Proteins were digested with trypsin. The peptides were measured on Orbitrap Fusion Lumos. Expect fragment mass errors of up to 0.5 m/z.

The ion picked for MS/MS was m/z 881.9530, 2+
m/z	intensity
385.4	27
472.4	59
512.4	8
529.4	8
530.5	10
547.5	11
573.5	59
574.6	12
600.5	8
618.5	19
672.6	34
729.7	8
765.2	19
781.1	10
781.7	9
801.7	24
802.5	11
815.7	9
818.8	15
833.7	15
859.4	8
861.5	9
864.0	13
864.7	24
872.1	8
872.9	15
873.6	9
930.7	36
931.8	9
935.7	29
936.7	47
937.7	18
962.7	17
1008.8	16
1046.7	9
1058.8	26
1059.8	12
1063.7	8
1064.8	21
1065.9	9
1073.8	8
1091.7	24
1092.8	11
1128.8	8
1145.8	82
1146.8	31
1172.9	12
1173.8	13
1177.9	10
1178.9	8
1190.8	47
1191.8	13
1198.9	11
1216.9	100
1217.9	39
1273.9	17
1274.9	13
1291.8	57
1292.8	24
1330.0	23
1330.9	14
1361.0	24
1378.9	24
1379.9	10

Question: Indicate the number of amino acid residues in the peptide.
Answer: 16 residues.

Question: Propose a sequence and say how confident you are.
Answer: SFAQIASQEEVTSPLR (almost certain)

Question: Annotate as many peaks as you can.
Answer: y3 (385.4), y4 (472.4), y5 (573.5), y6 (672.6), y7 (801.7), y8 (930.7), y9 (1058.8), y10 (1145.8), y11 (1216.9), y12 (1330.0), y13++ (729.7), y14++ (765.2), b5 (547.5), b6 (618.5), b8 (833.7), b9 (962.7), b10 (1091.7), b11 (1190.8), b12 (1291.8), b13 (1378.9), y10-NH3 (1128.8), b5-H2O (529.4), b5-NH3 (530.5), b6-H2O (600.5), b8-H2O (815.7), b11-H2O (1172.9), b11-NH3 (1173.8), b12-H2O (1273.9), a10 (1063.7), y5 M+1 (574.6), y7 M+1 (802.5), y8 M+1 (931.8), y9 M+1 (1059.8), b10 M+1 (1092.8), y10 M+1 (1146.8), b11 M+1 (1191.8), y11 M+1 (1217.9), b12-H2O M+1 (1274.9), b12 M+1 (1292.8), y12 M+1 (1330.9), b13 M+1 (1379.9)